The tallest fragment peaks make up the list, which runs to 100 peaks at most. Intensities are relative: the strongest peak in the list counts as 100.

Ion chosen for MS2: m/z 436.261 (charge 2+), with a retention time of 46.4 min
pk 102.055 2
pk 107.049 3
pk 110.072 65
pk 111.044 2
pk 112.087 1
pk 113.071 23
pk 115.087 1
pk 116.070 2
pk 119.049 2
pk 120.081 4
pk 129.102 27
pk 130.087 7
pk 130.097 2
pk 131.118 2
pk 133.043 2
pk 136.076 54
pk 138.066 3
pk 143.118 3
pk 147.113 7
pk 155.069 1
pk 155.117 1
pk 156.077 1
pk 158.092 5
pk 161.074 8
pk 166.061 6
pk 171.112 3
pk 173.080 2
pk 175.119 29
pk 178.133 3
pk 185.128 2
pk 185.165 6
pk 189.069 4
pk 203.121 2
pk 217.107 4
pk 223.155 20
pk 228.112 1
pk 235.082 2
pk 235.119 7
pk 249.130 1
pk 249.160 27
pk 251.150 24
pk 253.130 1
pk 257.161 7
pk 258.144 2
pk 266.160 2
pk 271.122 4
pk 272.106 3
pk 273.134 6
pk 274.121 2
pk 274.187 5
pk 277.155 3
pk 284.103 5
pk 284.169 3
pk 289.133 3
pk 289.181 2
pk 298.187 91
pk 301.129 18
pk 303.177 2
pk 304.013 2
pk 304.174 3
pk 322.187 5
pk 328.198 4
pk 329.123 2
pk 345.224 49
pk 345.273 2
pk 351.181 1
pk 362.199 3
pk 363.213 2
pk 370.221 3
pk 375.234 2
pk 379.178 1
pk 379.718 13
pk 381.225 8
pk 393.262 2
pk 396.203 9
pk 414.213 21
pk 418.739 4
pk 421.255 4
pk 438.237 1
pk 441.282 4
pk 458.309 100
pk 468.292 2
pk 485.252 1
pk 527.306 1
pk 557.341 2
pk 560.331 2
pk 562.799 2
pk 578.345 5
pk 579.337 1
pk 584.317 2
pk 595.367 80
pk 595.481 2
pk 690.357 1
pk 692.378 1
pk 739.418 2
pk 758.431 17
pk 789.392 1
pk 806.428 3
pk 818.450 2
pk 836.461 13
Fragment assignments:
mz,ion
175.119,y1
274.187,y2
345.224,y3
458.309,y4
595.367,y5
298.187,y5^2
758.431,y6
379.718,y6^2
277.155,b2
414.213,b3
158.092,y1-NH3
257.161,y2-NH3
328.198,y3-NH3
441.282,y4-NH3
578.345,y5-NH3
396.203,b3-H2O
249.160,a2
143.118,int AV-CO
171.112,int AV
185.128,int LA
223.155,int HL-CO
251.150,int HL
273.134,int YH-CO
301.129,int YH
322.187,int HLA
421.255,int HLAV
485.252,int YHLA
110.072,imm. H
112.087,imm. R-NH3
136.076,imm. Y
Proposed peptide: LYHLAVR (99%)
Modifications: none | Elemental formula: C41H66N12O9 | Bond coverage: 6 of 6 | Source protein: Large ribosomal subunit protein uL13 (rplM, A0AAI8QGS1)

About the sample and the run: Sample: Helicobacter cinaedi CCUG 18818 = ATCC BAA-847. Sample conditions: strain: ATCC BAA-847. Peptides were generated by digestion with trypsin. Mass spectrometer: Q Exactive HF.